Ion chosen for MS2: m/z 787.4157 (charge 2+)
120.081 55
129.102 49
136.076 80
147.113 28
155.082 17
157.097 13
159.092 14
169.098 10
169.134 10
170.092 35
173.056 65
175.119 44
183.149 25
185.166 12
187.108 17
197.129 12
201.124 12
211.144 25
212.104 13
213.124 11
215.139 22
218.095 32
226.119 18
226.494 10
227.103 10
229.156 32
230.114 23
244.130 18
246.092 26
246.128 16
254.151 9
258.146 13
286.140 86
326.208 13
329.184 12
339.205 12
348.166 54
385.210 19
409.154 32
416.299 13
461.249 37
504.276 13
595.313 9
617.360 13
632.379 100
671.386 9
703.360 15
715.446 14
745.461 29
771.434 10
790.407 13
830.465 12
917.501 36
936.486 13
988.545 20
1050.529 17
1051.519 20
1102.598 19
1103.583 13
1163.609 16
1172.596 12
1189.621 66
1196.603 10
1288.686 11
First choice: (carb)-ELVSNASDALDKIR [0.85]
Formula: C65H112N20O25; Precursor mass error: +3.9 ppm; Measured neutral mass: 1572.817 Da; Order not shown by the fragments: S4-N5, S7-D8, A9-D11, K12-I13
Peak labels: 173.056 b1, 175.119 y1, 258.146 a2, 286.140 b2, 385.210 b3, 416.299 y3, 595.313 y11++, 715.446 y6, 917.501 y8, 988.545 y9, 1172.596 y11-NH3, 1189.621 y11, 1288.686 y12

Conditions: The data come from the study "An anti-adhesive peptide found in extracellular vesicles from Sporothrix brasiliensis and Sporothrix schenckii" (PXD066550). Taxonomy: Sporothrix sp. The protease used was trypsin. The peptide ions were fragmented by HCD; the mass spectrometer was Orbitrap Exploris 480.